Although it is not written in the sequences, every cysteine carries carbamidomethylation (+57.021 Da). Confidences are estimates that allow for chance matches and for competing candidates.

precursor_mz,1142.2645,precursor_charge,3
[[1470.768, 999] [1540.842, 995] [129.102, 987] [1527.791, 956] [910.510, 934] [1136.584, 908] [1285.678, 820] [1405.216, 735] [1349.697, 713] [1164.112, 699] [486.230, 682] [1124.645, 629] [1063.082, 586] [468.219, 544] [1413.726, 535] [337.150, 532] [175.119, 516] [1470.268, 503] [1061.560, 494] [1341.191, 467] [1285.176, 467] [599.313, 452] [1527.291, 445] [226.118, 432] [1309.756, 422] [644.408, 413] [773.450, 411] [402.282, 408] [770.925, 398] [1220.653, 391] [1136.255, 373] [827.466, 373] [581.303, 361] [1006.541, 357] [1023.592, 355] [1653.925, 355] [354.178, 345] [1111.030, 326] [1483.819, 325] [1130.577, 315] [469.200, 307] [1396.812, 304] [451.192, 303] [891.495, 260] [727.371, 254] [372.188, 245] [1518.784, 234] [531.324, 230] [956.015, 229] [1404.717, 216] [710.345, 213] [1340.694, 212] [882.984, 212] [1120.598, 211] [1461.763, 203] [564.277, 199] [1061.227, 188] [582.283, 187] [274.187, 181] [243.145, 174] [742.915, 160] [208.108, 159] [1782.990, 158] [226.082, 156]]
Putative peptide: ENKNLQEEISDLTEQLGSSGKTIHELEKVR 90%
Elemental formula: C144H242N42O54
Explained intensity: 86%
Protein match: Myosin-7 (MYH7, P12883)
Taxon: Homo sapiens
Residues the ladder does not order: E1-N2, G20-K21
Assignments: 175.12 y1 +R, 274.19 y2 +V, 402.28 y3 +K, 531.32 y4 +E, 644.41 y5 +L, 773.45 y6 +E, 910.51 y7 +H, 1023.59 y8 +I, 1124.65 y9 +T, 1309.76 y11 +GK, 1483.82 y13 +SS, 1540.84 y14 +G, 770.93 y14^2, 1653.93 y15 +L, 827.47 y15^2, 891.50 y16^2 +Q, 956.02 y17^2 +E, 1006.54 y18^2 +T, 1063.08 y19^2 +L, 1120.60 y20^2 +D, 1164.11 y21^2 +S, 1220.65 y22^2 +I, 1285.18 y23^2 +E, 1349.70 y24^2 +E, 1413.73 y25^2 +Q, 1470.27 y26^2 +L, 1527.29 y27^2 +N, 1061.23 y28^3 +K, 372.19 b3 +ENK, 486.23 b4 +N, 599.31 b5 +L, 727.37 b6 +Q, 882.98 y16-NH3^2, 1340.69 y24-H2O^2, 1341.19 y24-NH3^2, 1404.72 y25-H2O^2, 1405.22 y25-NH3^2, 1461.76 y26-NH3^2, 1518.78 y27-NH3^2, 226.08 b2-H2O, 354.18 b3-H2O, 468.22 b4-H2O, 469.20 b4-NH3, 581.30 b5-H2O, 582.28 b5-NH3, 710.35 b6-NH3, 1136.26 prec-H2O^3, 1136.58 prec-NH3^3, 243.15 internal NK, 1061.56 y28^3+i, 1285.68 y23^2+i, 1470.77 y26^2+i, 1527.79 y27^2+i

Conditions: Sample origin: Homo sapiens. Recorded for this sample: clinical group: histologically normal; time: fetal; material: heart; extract: basic reversed-phase peptide fractionation; method: basic reversed-phase fractionation, LTQ Orbitrap Elite; fraction: 04. The peptides come from proteins digested with trypsin. The peptide ions were fragmented by HCD.